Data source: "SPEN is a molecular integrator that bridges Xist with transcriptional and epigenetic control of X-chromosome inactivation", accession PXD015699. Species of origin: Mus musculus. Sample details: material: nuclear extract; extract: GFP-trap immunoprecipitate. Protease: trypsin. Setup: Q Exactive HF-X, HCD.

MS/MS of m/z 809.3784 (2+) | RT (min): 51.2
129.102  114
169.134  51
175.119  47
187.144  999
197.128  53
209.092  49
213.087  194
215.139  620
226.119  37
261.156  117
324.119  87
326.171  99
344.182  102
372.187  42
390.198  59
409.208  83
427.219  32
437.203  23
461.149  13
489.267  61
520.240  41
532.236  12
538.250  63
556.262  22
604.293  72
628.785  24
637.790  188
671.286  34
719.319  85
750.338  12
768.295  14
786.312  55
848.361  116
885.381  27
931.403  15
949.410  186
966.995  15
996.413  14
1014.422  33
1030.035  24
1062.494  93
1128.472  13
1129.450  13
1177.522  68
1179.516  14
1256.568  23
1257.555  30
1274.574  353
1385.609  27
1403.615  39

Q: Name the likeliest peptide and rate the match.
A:
  TLEPDLTEDDVENK (0.99)

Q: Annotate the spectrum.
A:
261.156  y2
390.198  y3
489.267  y4
604.293  y5
719.319  y6
848.361  y7
949.410  y8
1062.494  y9
1177.522  y10
1274.574  y11
637.790  y11++
1403.615  y12
215.139  b2
344.182  b3
556.262  b5
129.102  y1-H2O
372.187  y3-H2O
931.403  y8-H2O
1256.568  y11-H2O
1257.555  y11-NH3
628.785  y11-H2O++
1385.609  y12-H2O
750.338  y13-NH3++
197.128  b2-H2O
326.171  b3-H2O
538.250  b5-H2O
187.144  a2
213.087  internal PD
427.219  internal PDLT
461.149  internal TEDD
671.286  internal PDLTED

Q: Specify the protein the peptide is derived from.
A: Transcriptional repressor p66 alpha (Gatad2a, Q8CHY6), residues 14 to 27.

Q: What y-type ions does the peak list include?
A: y2, y3, y4, y5, y6, y7, y8, y9, y10, y11 and y12.

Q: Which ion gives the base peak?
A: Identity of m/z 187.144: a2 - the first 2 residues (TL), charge 1+, minus CO.

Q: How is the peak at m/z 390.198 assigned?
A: The peak at m/z 390.198 comes from y3, that is, the last 3 residues (ENK), charge 1+.